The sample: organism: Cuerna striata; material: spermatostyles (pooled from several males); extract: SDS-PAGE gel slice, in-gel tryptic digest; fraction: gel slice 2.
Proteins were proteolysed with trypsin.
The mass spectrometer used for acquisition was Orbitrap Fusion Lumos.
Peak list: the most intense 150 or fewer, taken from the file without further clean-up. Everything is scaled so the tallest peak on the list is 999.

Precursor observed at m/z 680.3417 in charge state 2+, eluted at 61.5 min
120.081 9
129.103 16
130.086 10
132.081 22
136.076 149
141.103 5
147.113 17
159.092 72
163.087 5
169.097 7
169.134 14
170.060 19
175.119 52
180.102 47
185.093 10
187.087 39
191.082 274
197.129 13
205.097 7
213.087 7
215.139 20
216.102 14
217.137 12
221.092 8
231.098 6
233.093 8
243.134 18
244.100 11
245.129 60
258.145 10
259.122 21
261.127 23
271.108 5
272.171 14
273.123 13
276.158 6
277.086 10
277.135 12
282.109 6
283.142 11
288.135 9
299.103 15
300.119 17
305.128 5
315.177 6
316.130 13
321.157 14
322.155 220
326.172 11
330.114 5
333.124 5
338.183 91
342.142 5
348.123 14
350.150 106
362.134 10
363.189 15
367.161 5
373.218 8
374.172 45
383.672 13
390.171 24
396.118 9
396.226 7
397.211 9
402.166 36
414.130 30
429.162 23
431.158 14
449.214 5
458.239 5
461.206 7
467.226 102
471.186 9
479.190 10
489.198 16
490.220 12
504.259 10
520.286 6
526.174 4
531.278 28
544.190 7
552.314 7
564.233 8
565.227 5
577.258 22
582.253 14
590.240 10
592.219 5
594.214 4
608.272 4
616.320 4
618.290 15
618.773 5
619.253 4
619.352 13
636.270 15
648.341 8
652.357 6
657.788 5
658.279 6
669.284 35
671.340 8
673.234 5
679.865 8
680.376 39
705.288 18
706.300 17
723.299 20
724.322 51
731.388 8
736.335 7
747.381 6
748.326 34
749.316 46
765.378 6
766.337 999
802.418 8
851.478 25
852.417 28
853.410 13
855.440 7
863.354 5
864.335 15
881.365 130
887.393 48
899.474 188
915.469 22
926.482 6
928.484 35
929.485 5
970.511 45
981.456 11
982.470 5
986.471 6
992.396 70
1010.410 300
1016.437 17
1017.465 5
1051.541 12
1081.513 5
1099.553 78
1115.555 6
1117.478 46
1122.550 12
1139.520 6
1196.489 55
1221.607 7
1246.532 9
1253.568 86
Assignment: LM(ox)EAPANIMTPR
Posterior probability: 90%
Close rivals: none found
Modifications: oxidation on M2; Molecular formula: C57H98N16O18S2; Explained intensity: 11%; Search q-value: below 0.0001; From protein: Cytosol aminopeptidase (g.25466, A0A1B6F785); Protein positions: 229-240; Order taken from the database: L1-M2, N7-I8
Fragment annotation: y8 899.474; y10 1099.553; y1 175.119; y9 970.511; b3 390.171; b2 261.127; y2 272.171; b2-CH4SO 197.129; b3-CH4SO 326.172; y4 504.259; b4-CH4SO 397.211; parent-CH4SO(2+) 648.341; y3 373.218; y6 731.388; parent-H2O(2+) 671.340; y7 802.418; b4 461.206
Further peaks fit a co-eluting peptide: YWEDPSDEYR (2+, m/z 680.28): y2 338.183; b2 350.150; y3 467.226; b3 479.190; y4 582.253; b4 594.214; y5 669.284; y6 766.337; y7 881.365; y8 1010.410; y9 1196.489